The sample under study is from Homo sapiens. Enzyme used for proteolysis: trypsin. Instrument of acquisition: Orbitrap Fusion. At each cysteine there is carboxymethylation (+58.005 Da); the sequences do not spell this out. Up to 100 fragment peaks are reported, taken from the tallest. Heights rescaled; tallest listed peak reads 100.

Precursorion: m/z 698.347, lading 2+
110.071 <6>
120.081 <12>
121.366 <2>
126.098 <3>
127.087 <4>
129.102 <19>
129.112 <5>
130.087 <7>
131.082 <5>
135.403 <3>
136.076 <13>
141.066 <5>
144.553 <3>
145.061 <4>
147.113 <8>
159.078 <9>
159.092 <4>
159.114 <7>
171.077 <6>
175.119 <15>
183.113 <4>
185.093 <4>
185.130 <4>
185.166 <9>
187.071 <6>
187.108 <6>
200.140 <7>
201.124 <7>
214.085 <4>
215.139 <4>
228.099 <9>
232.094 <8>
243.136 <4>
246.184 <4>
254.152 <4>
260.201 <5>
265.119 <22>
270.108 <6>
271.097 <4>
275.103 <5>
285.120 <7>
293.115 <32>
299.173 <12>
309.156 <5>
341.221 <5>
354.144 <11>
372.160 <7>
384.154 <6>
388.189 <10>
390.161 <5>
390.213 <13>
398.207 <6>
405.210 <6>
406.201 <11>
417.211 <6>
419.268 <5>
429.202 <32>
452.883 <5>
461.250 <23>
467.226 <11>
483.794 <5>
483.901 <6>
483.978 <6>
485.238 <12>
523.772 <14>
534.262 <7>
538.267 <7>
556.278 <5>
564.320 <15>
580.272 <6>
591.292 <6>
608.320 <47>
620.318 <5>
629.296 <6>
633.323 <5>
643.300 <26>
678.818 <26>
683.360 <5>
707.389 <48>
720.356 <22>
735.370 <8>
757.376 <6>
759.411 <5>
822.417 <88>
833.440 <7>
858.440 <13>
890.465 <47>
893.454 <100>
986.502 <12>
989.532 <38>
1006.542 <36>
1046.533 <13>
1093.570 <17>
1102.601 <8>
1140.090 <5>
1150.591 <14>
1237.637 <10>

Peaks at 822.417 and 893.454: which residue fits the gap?
The gap comes to 71.037. The residue that fits is alanine (A), residue mass 71.037.

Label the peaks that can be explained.
175.119	y1 +R
390.213	y3 +NT
461.250	y4 +A
608.320	y5 +F
707.389	y6 +V
822.417	y7 +D
893.454	y8 +A
1006.542	y9 +L
1093.570	y10 +S
1150.591	y11 +G
1237.637	y12 +S
159.078	b2 +GT
390.161	b5 +SGS
591.292	y5-NH3
141.066	b2-H2O
228.099	b3-H2O
285.120	b4-H2O
485.238	b6-H2O
556.278	b7-H2O
131.082	a2
145.061	internal SG
183.113	internal SL-H2O
185.130	internal LA
187.071	internal AD
201.124	internal SL
214.085	internal SGS-H2O
232.094	internal SGS
120.081	imm(F)

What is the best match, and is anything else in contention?
GTSGSLADVFANTR (0.99)

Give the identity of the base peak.
m/z 893.454 is y8: the last 8 residues (ADVFANTR), charge 1+.